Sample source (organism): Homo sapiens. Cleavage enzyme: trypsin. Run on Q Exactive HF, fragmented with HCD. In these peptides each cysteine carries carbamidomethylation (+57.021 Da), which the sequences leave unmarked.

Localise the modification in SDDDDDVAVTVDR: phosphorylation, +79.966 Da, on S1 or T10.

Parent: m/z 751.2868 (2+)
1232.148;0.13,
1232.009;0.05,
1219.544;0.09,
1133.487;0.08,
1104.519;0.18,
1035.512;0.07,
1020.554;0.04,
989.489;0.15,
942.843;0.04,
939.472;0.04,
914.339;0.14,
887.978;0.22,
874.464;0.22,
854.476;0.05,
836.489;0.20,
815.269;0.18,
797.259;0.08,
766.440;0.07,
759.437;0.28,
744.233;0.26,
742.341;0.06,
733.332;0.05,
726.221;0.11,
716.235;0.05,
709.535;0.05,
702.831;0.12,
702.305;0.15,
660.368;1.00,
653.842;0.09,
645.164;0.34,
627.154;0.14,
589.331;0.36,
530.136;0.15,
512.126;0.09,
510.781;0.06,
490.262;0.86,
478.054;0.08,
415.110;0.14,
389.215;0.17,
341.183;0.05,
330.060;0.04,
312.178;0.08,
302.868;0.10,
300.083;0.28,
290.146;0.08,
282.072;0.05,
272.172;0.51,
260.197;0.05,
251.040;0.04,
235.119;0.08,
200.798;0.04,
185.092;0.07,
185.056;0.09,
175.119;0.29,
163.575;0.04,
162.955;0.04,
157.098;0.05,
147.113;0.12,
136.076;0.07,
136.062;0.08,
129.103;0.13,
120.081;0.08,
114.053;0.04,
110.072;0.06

The residue carrying it is S1: S(ph)DDDDDVAVTVDR. The modification must be on S1, not on T10, to fit y4 at 490.262, y5 at 589.331 and y6 at 660.368.

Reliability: near certain
Explained peaks: 660.368 y6, 490.262 y4, 589.331 y5, 645.164 b6-H3PO4, 175.119 y1, 300.083 b3-H3PO4, 759.437 y7, 744.233 b7-H3PO4, 874.464 y8, 815.269 b8-H3PO4, 1104.519 y10, 389.215 y3, 530.136 b5-H3PO4, 989.489 y9, 702.305 parent-H3PO4^2+, 415.110 b4-H3PO4, 914.339 b9-H3PO4, 185.056 b2-H3PO4, 1219.544 y11, 290.146 y2